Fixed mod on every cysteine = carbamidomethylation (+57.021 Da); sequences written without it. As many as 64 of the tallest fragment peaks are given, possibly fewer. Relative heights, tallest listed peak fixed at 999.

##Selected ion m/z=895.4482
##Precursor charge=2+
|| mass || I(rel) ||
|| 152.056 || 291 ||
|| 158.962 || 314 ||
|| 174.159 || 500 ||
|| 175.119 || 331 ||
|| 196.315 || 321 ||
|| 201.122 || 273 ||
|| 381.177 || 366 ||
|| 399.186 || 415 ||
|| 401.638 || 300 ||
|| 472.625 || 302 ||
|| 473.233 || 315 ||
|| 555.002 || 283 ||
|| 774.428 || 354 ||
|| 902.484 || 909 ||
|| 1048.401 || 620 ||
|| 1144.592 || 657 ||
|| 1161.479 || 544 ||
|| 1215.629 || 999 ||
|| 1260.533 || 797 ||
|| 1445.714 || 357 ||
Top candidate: LSGSTEANQQMNQLLR
Certainty: high
Other possibilities: -
Mods: none
Elemental formula: C72H124N24O27S
Calculated monoisotopic mass: 1788.8788 Da
Share of listed intensity explained: 42%
Bond coverage: 7 of 15
Species: Caenorhabditis elegans
Order not fixed by the main ion series: L1-S2, G3-S4, T5-E6, N8-Q9, M11-L15
Identified fragments:
m/z 175.119: y1
m/z 201.122: b2
m/z 774.428: y6
m/z 902.484: y7
m/z 1144.592: y9
m/z 1215.629: y10
m/z 1445.714: y12

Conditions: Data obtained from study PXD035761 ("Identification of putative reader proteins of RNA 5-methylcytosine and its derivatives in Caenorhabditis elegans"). Organism of origin: Caenorhabditis elegans. Whole-worm lysate pulldown with biotinylated modified RNA baits; TCEP reduction, iodoacetamide alkylation, Lys-C/trypsin digestion, C18 desalting; nano RP-LC (50 cm EASY-Spray C18, 4 h gradient) on Q Exactive, DDA top-15 HCD; MaxQuant, iBAQ. Experimental condition: material: whole worm lysate, RNA bait pulldown; time: gravid adult; medium: NGM plates with E. coli HB101. The protease used was trypsin. Instrument for these spectra: Q Exactive. Note that fragments of known charge are reported as if singly charged.